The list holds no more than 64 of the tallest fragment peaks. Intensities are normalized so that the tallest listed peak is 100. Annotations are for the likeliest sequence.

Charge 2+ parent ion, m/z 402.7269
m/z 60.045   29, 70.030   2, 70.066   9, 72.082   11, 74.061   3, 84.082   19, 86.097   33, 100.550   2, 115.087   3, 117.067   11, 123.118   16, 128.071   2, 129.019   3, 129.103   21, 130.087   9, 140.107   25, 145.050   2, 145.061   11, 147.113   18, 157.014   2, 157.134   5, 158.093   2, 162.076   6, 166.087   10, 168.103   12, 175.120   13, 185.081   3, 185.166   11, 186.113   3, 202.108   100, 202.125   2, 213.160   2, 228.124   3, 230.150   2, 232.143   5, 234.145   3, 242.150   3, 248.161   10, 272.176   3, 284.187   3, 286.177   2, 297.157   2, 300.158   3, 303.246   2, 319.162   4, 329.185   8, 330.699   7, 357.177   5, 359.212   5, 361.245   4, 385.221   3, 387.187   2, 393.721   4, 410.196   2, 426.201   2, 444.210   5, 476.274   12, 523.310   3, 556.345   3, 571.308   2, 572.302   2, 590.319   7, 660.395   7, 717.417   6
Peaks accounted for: y1 147.11, y2 248.16, y3 361.25, y4 476.27, y5 660.40, y5^2 330.70, y6 717.42, y6^2 359.21, b2 145.06, b3 329.19, b4 444.21, y1-H2O 129.10, y1-NH3 130.09, y2-H2O 230.15, b4-H2O 426.20, a1 60.05, a2 117.07, prec-H2O^2 393.72, int(GK[Propionyl]D) 357.18, imm. T 74.06, imm. K-NH3 84.08, imm. L/I 86.10
Interpretation: SGK[Propionyl]DLTK
Est. probability: 90%
Modifications: propionylation on K3
Elemental formula: C34H61N9O13
Taxon: Homo sapiens
Observed mass: 803.439 Da
Order not shown by the fragments: none

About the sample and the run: The sample was taken from Homo sapiens. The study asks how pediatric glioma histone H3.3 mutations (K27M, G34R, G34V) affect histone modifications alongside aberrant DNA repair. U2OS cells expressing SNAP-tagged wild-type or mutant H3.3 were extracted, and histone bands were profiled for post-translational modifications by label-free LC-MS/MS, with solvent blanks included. The sample: strain: U2OS; material: cells (histone gel bands from total extract). Protease: trypsin. Run on Q Exactive HF, fragmented with HCD.